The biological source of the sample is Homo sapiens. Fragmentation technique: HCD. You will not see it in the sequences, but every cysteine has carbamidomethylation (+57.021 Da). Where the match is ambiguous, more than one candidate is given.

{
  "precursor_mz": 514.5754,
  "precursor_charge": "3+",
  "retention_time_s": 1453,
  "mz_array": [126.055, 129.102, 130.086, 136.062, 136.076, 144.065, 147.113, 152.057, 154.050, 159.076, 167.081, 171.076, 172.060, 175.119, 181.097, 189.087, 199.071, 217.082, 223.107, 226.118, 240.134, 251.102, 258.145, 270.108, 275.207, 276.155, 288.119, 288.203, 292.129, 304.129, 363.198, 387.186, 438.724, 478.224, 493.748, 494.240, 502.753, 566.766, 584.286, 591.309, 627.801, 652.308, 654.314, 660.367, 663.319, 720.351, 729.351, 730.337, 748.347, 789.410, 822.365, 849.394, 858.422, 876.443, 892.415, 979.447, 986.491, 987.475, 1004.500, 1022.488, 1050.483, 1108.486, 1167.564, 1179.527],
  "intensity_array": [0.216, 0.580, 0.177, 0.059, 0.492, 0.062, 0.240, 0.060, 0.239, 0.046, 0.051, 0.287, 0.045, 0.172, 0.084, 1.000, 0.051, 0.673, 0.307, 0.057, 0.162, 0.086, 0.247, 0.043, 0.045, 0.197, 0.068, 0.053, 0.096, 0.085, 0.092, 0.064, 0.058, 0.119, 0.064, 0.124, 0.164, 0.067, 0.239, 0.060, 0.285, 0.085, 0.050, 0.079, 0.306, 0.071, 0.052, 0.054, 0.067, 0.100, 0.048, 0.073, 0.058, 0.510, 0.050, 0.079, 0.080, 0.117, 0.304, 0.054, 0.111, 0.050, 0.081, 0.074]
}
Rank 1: SEASYQSERVEEK
Assignment confidence: 99%
Elemental formula: C63H100N18O27 | Calculated monoisotopic mass: 1540.7005 Da | Precursor error: +2.5 ppm | Explained intensity: 70% | Protein: LIM domain only protein 7 (LMO7, Q8WWI1) | Position in protein: 822-834 | Observed mass: 1540.704 Da | Order not fixed by the main ion series: S1-E2, R9-E11
Marked peaks: y1-H2O 129.102, y1-NH3 130.086, immonium Y 136.076, y1 147.113, internal AS 159.076, a2 189.087, b2-H2O 199.071, b2 217.082, internal SY-CO 223.107, internal SY 251.102, y2-H2O 258.145, b3-H2O 270.108, y2 276.155, b3 288.119, internal YQ 292.129, y3-H2O 387.186, y7++ 438.724, y8-H2O++ 493.748, y8-NH3++ 494.240, y8++ 502.753, y9++ 584.286, y10++ 627.801, y11-H2O++ 654.314, y5 660.367, y11++ 663.319, y6 789.410, y7 876.443, y8-H2O 986.491, y8-NH3 987.475, y8 1004.500, y9 1167.564